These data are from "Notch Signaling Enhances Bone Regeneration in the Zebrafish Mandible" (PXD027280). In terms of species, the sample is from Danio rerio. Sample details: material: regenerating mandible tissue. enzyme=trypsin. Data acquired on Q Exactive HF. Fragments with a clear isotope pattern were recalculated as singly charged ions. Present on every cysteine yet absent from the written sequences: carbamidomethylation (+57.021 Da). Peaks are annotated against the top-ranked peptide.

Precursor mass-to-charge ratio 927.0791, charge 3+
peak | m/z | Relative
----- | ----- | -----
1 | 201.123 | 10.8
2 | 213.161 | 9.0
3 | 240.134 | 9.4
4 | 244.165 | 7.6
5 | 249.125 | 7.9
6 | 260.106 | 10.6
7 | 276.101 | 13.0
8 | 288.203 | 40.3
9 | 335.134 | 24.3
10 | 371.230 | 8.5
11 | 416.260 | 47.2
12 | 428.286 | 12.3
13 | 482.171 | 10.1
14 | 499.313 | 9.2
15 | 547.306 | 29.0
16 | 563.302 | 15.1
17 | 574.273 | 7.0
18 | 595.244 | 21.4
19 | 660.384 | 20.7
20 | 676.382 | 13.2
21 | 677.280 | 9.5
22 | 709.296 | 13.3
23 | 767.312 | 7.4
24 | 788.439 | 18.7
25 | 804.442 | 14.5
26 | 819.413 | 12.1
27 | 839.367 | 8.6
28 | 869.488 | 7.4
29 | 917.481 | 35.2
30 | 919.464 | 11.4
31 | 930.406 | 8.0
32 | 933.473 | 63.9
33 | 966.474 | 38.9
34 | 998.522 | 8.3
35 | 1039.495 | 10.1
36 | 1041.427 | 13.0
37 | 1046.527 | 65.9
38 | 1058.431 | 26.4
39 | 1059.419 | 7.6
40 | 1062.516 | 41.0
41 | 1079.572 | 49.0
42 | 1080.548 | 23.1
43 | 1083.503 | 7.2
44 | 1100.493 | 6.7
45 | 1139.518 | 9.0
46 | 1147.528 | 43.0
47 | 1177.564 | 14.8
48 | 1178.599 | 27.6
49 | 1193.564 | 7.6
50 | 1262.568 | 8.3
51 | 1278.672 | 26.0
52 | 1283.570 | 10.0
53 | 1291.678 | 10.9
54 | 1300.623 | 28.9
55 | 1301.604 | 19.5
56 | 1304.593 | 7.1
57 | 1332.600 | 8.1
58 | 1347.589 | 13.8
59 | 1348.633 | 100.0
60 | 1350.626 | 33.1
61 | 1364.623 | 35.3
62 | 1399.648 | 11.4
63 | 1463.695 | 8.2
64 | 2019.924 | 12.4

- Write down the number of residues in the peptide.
  Residues: 23.

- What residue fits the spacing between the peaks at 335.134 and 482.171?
  The residue matching the gap of 147.037 is methionine (M) with oxidation, residue mass 147.035.

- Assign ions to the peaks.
  y_2 at 288.203; b_3 at 335.134; y_3 at 416.260; b_4 at 482.171; y_4 at 547.306; y_5 at 660.384; b_6 at 709.296; y_6 at 788.439; y_7 at 917.481; y_8 at 1046.527; y_9 at 1193.564; y_11-CH4SO at 1300.623; y_11-NH3 at 1347.589; y_11 at 1364.623; y_12 at 1463.695

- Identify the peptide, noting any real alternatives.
  YGNM(ox)LNGYQMQVGNM(ox)EEQLMQLR
Posterior probability: 85%
Other possibilities: YGNM(ox)LNGYQMQVGNMEEQLM(ox)QLR (10%); YGNM(ox)LNGYQM(ox)QVGNMEEQLMQLR (5%)

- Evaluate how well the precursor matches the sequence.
  Computed m/z 927.0817, giving -2.8 ppm error.

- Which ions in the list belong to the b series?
  b3, b4 and b6.

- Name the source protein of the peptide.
  Keratin 91 (krt91, Q6DHB6), residues 354 to 376.

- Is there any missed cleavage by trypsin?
  No, none.